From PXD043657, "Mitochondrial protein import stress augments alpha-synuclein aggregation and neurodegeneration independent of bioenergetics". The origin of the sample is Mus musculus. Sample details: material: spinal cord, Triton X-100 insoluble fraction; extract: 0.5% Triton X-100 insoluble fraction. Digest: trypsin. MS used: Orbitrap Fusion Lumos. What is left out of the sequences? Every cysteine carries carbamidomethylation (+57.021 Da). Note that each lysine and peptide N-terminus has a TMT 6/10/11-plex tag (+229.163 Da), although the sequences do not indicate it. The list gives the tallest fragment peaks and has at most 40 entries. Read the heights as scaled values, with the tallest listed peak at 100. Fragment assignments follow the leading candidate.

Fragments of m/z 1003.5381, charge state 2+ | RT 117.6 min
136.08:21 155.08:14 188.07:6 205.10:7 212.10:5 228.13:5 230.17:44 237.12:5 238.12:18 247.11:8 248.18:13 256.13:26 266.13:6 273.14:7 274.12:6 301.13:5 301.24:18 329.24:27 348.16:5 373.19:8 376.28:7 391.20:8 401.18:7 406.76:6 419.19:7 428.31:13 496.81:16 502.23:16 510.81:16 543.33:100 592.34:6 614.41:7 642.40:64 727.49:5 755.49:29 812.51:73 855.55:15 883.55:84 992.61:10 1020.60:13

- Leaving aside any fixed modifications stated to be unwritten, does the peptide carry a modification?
  No, there is none to report.

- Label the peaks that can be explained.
  y1 205.10
b1 329.24
b2 428.31
b3 543.33
b4 642.40
b5 755.49
b6 812.51
b7 883.55
b8 1020.60
b8^2+ 510.81
b9^2+ 592.34
a1 301.24
a4 614.41
a5 727.49
a7 855.55
a8 992.61
internal PG 155.08
internal PGT-H2O 238.12
internal PGT 256.13
internal GAH 266.13
internal HY-CO 273.14
internal HY 301.13
internal YPGT 419.19
imm. Y 136.08
tag ion 230.17

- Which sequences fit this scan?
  {"VVDVIGAHYPGTYTVW": "very strong, 99%"}

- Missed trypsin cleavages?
  No.

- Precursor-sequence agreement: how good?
  theoretical_mz=1003.5329; error=+5.2 ppm.

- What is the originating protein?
  Galactocerebrosidase (Galc, P54818), residues 246 to 261.